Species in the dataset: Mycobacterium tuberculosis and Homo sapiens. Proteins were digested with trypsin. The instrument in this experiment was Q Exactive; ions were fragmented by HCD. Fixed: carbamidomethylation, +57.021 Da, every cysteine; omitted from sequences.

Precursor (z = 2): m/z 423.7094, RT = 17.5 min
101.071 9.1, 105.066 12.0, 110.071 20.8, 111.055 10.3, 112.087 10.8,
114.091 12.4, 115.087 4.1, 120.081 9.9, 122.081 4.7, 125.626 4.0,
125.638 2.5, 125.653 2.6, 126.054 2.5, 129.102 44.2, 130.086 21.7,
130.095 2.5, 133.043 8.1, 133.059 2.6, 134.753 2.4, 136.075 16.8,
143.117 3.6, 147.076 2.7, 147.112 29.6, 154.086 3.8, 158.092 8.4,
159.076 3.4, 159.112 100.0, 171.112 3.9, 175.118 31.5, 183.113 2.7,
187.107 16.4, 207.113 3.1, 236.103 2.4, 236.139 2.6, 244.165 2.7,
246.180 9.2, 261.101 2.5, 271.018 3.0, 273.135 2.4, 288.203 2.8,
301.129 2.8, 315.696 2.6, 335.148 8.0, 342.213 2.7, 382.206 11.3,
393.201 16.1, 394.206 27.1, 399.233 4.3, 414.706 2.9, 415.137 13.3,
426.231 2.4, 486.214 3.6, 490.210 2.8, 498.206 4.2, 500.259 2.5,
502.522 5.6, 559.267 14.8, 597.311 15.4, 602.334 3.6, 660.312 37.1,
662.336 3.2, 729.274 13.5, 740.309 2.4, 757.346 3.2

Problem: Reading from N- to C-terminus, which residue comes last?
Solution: K (lysine).

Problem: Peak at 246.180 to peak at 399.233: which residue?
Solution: The difference is 153.053, which corresponds to histidine (H) with oxidation, residue mass 153.054.

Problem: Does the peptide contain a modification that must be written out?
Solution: Yes, this peptide carries oxidation on H5.

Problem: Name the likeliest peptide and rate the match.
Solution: SVTCH[Oxidation]VK, probability 0.90

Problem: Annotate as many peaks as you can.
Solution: H immonium at 110.071; y1-H2O at 129.102; y1-NH3 at 130.086; C(cam) immonium at 133.043; y1 at 147.112; a2 at 159.112; b2 at 187.107; y2 at 246.180; y3-NH3 at 382.206; y3 at 399.233; precursor-H2O²⁺ at 414.706; int(TCH[Oxidation]) at 415.137; y4 at 559.267; y5 at 660.312

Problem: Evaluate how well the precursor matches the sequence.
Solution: Calc. m/z 423.7105, error -2.7 ppm.

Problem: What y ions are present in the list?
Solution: y1, y2, y3, y4 and y5.